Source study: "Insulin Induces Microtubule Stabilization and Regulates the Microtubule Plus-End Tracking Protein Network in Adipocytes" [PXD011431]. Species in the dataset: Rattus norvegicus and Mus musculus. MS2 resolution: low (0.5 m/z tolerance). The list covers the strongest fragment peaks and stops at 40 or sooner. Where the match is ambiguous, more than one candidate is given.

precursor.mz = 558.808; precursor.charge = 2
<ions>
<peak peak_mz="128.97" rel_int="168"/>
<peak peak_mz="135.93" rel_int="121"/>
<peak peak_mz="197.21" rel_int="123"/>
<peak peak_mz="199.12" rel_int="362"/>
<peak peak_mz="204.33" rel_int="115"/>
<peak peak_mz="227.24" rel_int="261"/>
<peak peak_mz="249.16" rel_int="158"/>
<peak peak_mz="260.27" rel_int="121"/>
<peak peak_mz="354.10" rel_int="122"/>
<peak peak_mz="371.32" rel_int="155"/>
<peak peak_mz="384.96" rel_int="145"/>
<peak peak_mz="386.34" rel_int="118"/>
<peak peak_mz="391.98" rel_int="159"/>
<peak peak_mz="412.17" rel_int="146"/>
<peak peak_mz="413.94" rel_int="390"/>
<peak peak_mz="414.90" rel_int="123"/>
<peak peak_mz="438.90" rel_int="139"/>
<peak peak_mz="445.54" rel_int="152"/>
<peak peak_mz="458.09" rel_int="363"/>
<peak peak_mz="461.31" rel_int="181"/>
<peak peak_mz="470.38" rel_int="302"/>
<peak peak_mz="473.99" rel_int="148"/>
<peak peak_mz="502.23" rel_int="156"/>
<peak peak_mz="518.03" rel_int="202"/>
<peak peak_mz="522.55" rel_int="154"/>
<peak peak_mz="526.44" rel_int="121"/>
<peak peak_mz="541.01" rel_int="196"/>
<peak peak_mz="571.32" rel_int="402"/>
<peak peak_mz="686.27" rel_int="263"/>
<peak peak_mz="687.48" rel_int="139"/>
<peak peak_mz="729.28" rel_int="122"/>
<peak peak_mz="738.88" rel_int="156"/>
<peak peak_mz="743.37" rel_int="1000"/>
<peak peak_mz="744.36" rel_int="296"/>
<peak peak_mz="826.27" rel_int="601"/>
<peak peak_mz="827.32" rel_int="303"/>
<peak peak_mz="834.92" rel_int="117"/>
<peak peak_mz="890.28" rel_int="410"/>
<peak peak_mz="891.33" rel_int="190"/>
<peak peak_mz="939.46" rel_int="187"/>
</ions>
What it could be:
- LLM[+15.9949]GDLSPVR	0.99
Elemental formula: C48H85N13O15S | Theoretical neutral mass: 1115.6009 Da | Intensity explained: 44% | Backbone bonds with an ion: 7 of 9 | Order not shown by the fragments: P8-R10
Fragment annotation: 199.12 [a2], 227.24 [b2], 354.10 [y3-NH3], 371.32 [y3], 458.09 [y4], 502.23 [y9^2], 571.32 [y5], 686.27 [y6], 743.37 [y7], 744.36 [y7+i], 890.28 [y8], 891.33 [y8+i]